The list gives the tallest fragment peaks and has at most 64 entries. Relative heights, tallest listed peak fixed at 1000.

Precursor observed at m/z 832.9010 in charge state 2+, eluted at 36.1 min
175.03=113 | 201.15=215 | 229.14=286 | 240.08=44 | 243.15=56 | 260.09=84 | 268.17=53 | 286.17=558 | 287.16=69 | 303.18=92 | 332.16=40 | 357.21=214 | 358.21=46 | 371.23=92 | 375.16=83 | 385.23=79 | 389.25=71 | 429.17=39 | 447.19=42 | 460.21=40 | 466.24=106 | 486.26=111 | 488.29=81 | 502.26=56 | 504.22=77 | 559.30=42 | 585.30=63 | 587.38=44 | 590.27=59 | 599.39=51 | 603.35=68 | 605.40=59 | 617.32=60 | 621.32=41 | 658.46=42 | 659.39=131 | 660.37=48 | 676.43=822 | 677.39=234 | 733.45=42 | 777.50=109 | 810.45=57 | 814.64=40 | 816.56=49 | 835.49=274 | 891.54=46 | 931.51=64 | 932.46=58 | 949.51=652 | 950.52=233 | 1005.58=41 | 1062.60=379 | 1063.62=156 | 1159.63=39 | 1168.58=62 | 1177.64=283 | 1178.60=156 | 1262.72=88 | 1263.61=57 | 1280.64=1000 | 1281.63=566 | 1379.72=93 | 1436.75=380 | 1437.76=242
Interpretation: VEGVCDLDGTPLYQR (prob. 99%)
Modified residues: none
Chemical formula: C71H113N19O25S
Mass error: -0.1 ppm
Explained intensity: 79%
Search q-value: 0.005
Measured neutral mass: 1663.787 Da
Interpreted peaks: 1280.64 -> y11, 676.43 -> y5, 949.51 -> y8, 1281.63 -> y11 isotope, 286.17 -> b3, 1436.75 -> y13, 1062.60 -> y9, 229.14 -> b2, 1177.64 -> y10, 1437.76 -> y13 isotope, 677.39 -> y5 isotope, 950.52 -> y8 isotope, 201.15 -> a2, 357.21 -> a4, 1063.62 -> y9 isotope, 1178.60 -> y10 isotope, 659.39 -> y5-17, 175.03 -> y1, 777.50 -> y6, 466.24 -> y3, 1379.72 -> y12, 303.18 -> y2, 488.29 -> b5, 385.23 -> b4, 603.35 -> b6, 931.51 -> y8-18, 585.30 -> b6-18, 268.17 -> b3-18, 816.56 -> y7-18, 660.37 -> y5-17 isotope, 658.46 -> y5-18, 460.21 -> a5, 1159.63 -> y10-18

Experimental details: Recorded for this sample: organism: enrichment culture (Acetobacterium wieringae and Comamonas sp.); material: cells; medium: H2/bicarbonate minimal medium; treatment: isoprene; time: 10 days. The digestion used trypsin. Spectra from Orbitrap Fusion Lumos, fragmentation method HCD. Fragment m/z values are accurate only to about 0.5.